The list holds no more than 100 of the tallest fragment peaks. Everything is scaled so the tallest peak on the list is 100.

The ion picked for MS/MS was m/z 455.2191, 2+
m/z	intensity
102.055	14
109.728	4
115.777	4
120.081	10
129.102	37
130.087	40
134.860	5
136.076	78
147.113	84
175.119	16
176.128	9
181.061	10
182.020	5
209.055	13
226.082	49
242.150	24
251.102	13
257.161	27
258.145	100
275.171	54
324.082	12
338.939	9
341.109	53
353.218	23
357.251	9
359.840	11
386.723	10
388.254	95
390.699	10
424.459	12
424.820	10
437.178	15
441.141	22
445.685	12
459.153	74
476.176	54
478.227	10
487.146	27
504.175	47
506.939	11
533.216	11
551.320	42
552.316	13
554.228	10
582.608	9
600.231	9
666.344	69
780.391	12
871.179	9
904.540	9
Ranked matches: {"ENDYLQK": "99%"}
Elemental formula: C39H60N10O15 | Calculated monoisotopic mass: 908.4240 Da | Precursor mass error: -0.3 ppm | Explained intensity: 64% | Backbone bonds with an ion: 6 of 6
Interpreted peaks:
- 147.113: y1 +K
- 275.171: y2 +Q
- 388.254: y3 +L
- 551.320: y4 +Y
- 666.344: y5 +D
- 780.391: y6 +N
- 390.699: y6^2
- 129.102: y1-18
- 130.087: y1-17
- 257.161: y2-18
- 258.145: y2-17
- 226.082: b2-18
- 341.109: b3-18
- 504.175: b4-18
- 102.055: a1
- 242.150: int LQ
- 136.076: imm. Y

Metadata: Conditions of this sample: run type: standard. MS/MS fragmentation: HCD. Origin: chemical peptide synthesis.